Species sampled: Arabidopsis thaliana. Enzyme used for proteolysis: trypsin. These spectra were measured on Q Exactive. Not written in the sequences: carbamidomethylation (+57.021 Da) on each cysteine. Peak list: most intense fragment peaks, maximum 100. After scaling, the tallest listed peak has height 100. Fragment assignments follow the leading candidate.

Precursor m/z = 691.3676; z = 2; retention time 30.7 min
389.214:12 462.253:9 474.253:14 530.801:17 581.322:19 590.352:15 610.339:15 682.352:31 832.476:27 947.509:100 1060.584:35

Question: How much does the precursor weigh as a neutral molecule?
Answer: The m/z less the proton mass (1.00728), all multiplied by 2, is 1380.721 Da.

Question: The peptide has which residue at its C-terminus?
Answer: Lysine, written K.

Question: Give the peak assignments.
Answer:
m/z 462.253: y4
m/z 590.352: y5
m/z 832.476: y7
m/z 947.509: y8
m/z 474.253: y8 2+
m/z 1060.584: y9
m/z 530.801: y9 2+
m/z 581.322: y10 2+
m/z 682.352: precursor-H2O 2+

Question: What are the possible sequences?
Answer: YGTIDELKDTVK
Confidence: 99%